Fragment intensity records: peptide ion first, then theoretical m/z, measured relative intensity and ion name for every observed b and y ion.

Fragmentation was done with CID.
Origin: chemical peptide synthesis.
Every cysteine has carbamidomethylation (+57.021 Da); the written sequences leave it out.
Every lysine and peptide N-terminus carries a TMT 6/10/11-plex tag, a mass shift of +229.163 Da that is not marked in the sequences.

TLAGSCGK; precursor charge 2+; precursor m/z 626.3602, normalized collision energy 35
1) 331.218 = 45 [b1]
2) 376.276 = 21 [y1]
3) 404.713 = 1 [y6^2]
4) 433.297 = 22 [y2]
5) 444.302 = 50 [b2]
6) 515.339 = 60 [b3]
7) 572.361 = 63 [b4]
8) 593.328 = 35 [y3]
9) 659.393 = 16 [b5]
10) 680.360 = 31 [y4]
11) 737.381 = 100 [y5]
12) 808.418 = 85 [y6]
13) 819.423 = 11 [b6]
14) 876.445 = 7 [b7]
15) 921.503 = 69 [y7]

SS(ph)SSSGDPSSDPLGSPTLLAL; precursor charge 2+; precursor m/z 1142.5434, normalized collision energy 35
1) 484.201 = 1 [b2]
2) 627.408 = 38 [y6]
3) 658.265 = 4 [b4]
4) 714.440 = 9 [y7]
5) 745.297 = 4 [b5]
6) 771.461 = 15 [y8]
7) 802.318 = 5 [b6]
8) 884.545 = 1 [y9]
9) 917.345 = 100 [b7]
10) 981.598 = 53 [y10]
11) 1014.398 = 5 [b8]
12) 1096.625 = 22 [y11]
13) 1101.430 = 10 [b9]
14) 1183.657 = 6 [y12]
15) 1188.462 = 5 [b10]
16) 1270.689 = 2 [y13]
17) 1303.489 = 65 [b11]
18) 1367.742 = 46 [y14]
19) 1482.769 = 2 [y15]
20) 1513.626 = 38 [b13]
21) 1539.790 = 4 [y16]
22) 1570.647 = 16 [b14]
23) 1626.822 = 2 [y17]
24) 1657.679 = 22 [b15]
25) 1855.780 = 1 [b17]
26) 1968.864 = 7 [b18]

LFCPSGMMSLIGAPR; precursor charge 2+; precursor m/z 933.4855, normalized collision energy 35
1) 272.172 = 1 [y2]
2) 343.254 = 23 [b1]
3) 400.230 = 6 [y4]
4) 490.323 = 23 [b2]
5) 513.314 = 3 [y5]
6) 560.286 = 2 [y11^2]
7) 626.398 = 3 [y6]
8) 650.353 = 34 [b3]
9) 688.828 = 1 [y13^2]
10) 713.430 = 6 [y7]
11) 834.438 = 5 [b5]
12) 844.471 = 8 [y8]
13) 891.460 = 10 [b6]
14) 975.511 = 4 [y9]
15) 1022.500 = 11 [b7]
16) 1032.533 = 9 [y10]
17) 1119.565 = 7 [y11]
18) 1153.541 = 6 [b8]
19) 1216.618 = 100 [y12]
20) 1240.573 = 7 [b9]
21) 1353.657 = 8 [b10]
22) 1376.648 = 39 [y13]
23) 1466.741 = 9 [b11]
24) 1523.762 = 48 [b12]
25) 1594.799 = 9 [b13]
26) 1691.852 = 2 [b14]

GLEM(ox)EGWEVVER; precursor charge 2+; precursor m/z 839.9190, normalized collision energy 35
1) 287.192 = 20 [b1]
2) 304.162 = 6 [y2]
3) 400.276 = 33 [b2]
4) 403.230 = 12 [y3]
5) 502.298 = 77 [y4]
6) 529.318 = 81 [b3]
7) 575.763 = 6 [y9^2]
8) 631.341 = 16 [y5]
9) 676.354 = 11 [b4]
10) 817.420 = 28 [y6]
11) 862.418 = 23 [b6]
12) 874.442 = 100 [y7]
13) 1003.484 = 20 [y8]
14) 1048.497 = 20 [b7]
15) 1150.520 = 38 [y9]
16) 1177.540 = 60 [b8]
17) 1276.608 = 27 [b9]
18) 1279.562 = 14 [y10]
19) 1375.677 = 17 [b10]
20) 1392.646 = 8 [y11]
21) 1504.719 = 51 [b11]

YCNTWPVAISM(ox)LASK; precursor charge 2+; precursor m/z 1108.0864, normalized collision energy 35
1) 463.308 = 11 [y2]
2) 534.345 = 11 [y3]
3) 667.307 = 11 [b3]
4) 768.355 = 44 [b4]
5) 881.496 = 22 [y6]
6) 954.434 = 100 [b5]
7) 994.580 = 11 [y7]
8) 1065.618 = 22 [y8]
9) 1150.555 = 22 [b7]
10) 1221.592 = 22 [b8]
11) 1261.739 = 67 [y10]
12) 1334.677 = 33 [b9]
13) 1447.818 = 11 [y11]

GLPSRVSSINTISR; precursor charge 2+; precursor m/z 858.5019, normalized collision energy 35
1) 262.151 = 3 [y2]
2) 287.192 = 24 [b1]
3) 375.235 = 5 [y3]
4) 400.276 = 59 [b2]
5) 476.283 = 8 [y4]
6) 488.775 = 5 [y9^2]
7) 497.328 = 3 [b3]
8) 507.301 = 5 [b8^2]
9) 563.843 = 5 [b9^2]
10) 584.361 = 8 [b4]
11) 590.326 = 11 [y5]
12) 620.864 = 24 [b10^2]
13) 658.868 = 32 [y12^2]
14) 671.388 = 70 [b11^2]
15) 703.410 = 14 [y6]
16) 715.410 = 14 [y13^2]
17) 727.930 = 89 [b12^2]
18) 740.462 = 24 [b5]
19) 771.446 = 100 [b13^2]
20) 790.442 = 19 [y7]
21) 839.530 = 19 [b6]
22) 877.474 = 22 [y8]
23) 926.562 = 8 [b7]
24) 976.542 = 46 [y9]
25) 1013.594 = 11 [b8]
26) 1126.678 = 19 [b9]
27) 1132.643 = 3 [y10]
28) 1240.721 = 22 [b10]
29) 1316.728 = 11 [y12]
30) 1341.769 = 19 [b11]
31) 1454.853 = 24 [b12]
32) 1541.885 = 84 [b13]

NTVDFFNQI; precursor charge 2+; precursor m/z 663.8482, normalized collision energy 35
1) 260.160 = 10 [y2]
2) 344.213 = 3 [b1]
3) 374.203 = 27 [y3]
4) 445.261 = 7 [b2]
5) 521.272 = 23 [y4]
6) 544.329 = 50 [b3]
7) 659.356 = 7 [b4]
8) 783.367 = 23 [y6]
9) 806.425 = 73 [b5]
10) 882.436 = 3 [y7]
11) 953.493 = 100 [b6]
12) 983.483 = 3 [y8]
13) 1067.536 = 30 [b7]

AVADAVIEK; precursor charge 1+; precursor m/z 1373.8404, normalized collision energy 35
1) 400.276 = 5 [b2]
2) 471.313 = 7 [b3]
3) 505.318 = 20 [y2]
4) 586.340 = 85 [b4]
5) 618.402 = 32 [y3]
6) 657.377 = 57 [b5]
7) 717.471 = 12 [y4]
8) 756.445 = 91 [b6]
9) 788.508 = 100 [y5]
10) 869.529 = 60 [b7]
11) 903.535 = 17 [y6]
12) 974.572 = 23 [y7]
13) 998.572 = 69 [b8]
14) 1073.640 = 22 [y8]

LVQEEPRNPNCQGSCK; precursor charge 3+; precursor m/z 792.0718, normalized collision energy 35
1) 343.254 = 7 [b1]
2) 376.276 = 6 [y1]
3) 442.323 = 7 [b2]
4) 536.306 = 2 [y2]
5) 541.314 = 7 [b7^2]
6) 570.381 = 6 [b3]
7) 590.276 = 2 [y8^2]
8) 598.335 = 7 [b8^2]
9) 623.338 = 2 [y3]
10) 647.297 = 1 [y9^2]
11) 680.360 = 10 [y4]
12) 699.424 = 20 [b4]
13) 703.883 = 3 [b10^2]
14) 725.348 = 4 [y10^2]
15) 773.874 = 100 [y11^2]
16) 808.418 = 2 [y5]
17) 828.466 = 54 [b5]
18) 838.396 = 14 [y12^2]
19) 847.928 = 5 [b12^2]
20) 876.438 = 3 [b13^2]
21) 902.917 = 6 [y13^2]
22) 966.946 = 11 [y14^2]
23) 968.449 = 7 [y6]
24) 999.970 = 2 [b15^2]
25) 1016.481 = 12 [y15^2]
26) 1082.492 = 2 [y7]
27) 1179.545 = 9 [y8]
28) 1293.588 = 3 [y9]

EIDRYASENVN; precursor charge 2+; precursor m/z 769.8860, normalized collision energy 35
1) 359.213 = 7 [b1]
2) 453.748 = 1 [b5^2]
3) 472.297 = 3 [b2]
4) 475.215 = 1 [y4]
5) 489.266 = 5 [b6^2]
6) 532.782 = 4 [b7^2]
7) 587.324 = 39 [b3]
8) 597.304 = 22 [b8^2]
9) 654.325 = 100 [b9^2]
10) 703.859 = 87 [b10^2]
11) 743.425 = 5 [b4]
12) 906.488 = 3 [b5]
13) 952.448 = 26 [y8]
14) 977.525 = 5 [b6]
15) 1064.557 = 3 [b7]
16) 1067.475 = 3 [y9]
17) 1180.559 = 4 [y10]
18) 1193.600 = 3 [b8]
19) 1307.643 = 5 [b9]

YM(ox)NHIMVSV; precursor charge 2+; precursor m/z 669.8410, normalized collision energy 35
1) 396.189 = 11 [b4^2]
2) 435.227 = 2 [y4]
3) 452.731 = 32 [b5^2]
4) 518.251 = 73 [b6^2]
5) 540.269 = 3 [b2]
6) 548.311 = 1 [y5]
7) 567.786 = 100 [b7^2]
8) 611.302 = 25 [b8^2]
9) 654.312 = 2 [b3]
10) 791.371 = 7 [b4]
11) 799.413 = 7 [y7]
12) 904.455 = 13 [b5]
13) 1035.495 = 2 [b6]

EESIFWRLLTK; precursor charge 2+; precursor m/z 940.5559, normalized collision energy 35
1) 359.213 = 15 [b1]
2) 376.276 = 21 [y1]
3) 477.323 = 23 [y2]
4) 488.255 = 25 [b2]
5) 523.340 = 2 [y6^2]
6) 575.287 = 31 [b3]
7) 589.314 = 8 [b7^2]
8) 590.407 = 17 [y3]
9) 596.874 = 4 [y7^2]
10) 645.856 = 3 [b8^2]
11) 653.416 = 5 [y8^2]
12) 688.371 = 37 [b4]
13) 696.932 = 46 [y9^2]
14) 702.398 = 8 [b9^2]
15) 703.492 = 32 [y4]
16) 752.922 = 20 [b10^2]
17) 761.453 = 100 [y10^2]
18) 835.440 = 32 [b5]
19) 859.593 = 14 [y5]
20) 1021.519 = 11 [b6]
21) 1045.672 = 21 [y6]
22) 1177.620 = 14 [b7]
23) 1192.740 = 26 [y7]
24) 1290.704 = 5 [b8]
25) 1305.824 = 9 [y8]
26) 1392.856 = 23 [y9]
27) 1403.788 = 13 [b9]
28) 1504.836 = 12 [b10]
29) 1521.899 = 13 [y10]

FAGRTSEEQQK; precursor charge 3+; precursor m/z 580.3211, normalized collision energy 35
1) 188.642 = 3 [y1^2]
2) 252.671 = 2 [y2^2]
3) 316.700 = 2 [y3^2]
4) 331.203 = 18 [b4^2]
5) 376.276 = 60 [y1]
6) 377.239 = 27 [b1]
7) 381.221 = 6 [y4^2]
8) 425.243 = 8 [b6^2]
9) 445.743 = 4 [y5^2]
10) 448.276 = 14 [b2]
11) 489.259 = 40 [y6^2]
12) 504.334 = 51 [y2]
13) 505.297 = 24 [b3]
14) 539.783 = 33 [y7^2]
15) 554.285 = 100 [b8^2]
16) 617.833 = 6 [y8^2]
17) 618.315 = 27 [b9^2]
18) 632.393 = 57 [y3]
19) 646.344 = 17 [y9^2]
20) 661.398 = 5 [b4]
21) 682.344 = 75 [b10^2]
22) 761.435 = 42 [y4]
23) 762.446 = 15 [b5]
24) 890.478 = 6 [y5]
25) 977.510 = 8 [y6]
26) 978.521 = 9 [b7]
27) 1078.558 = 9 [y7]
28) 1107.563 = 6 [b8]
29) 1235.622 = 3 [b9]
30) 1363.680 = 2 [b10]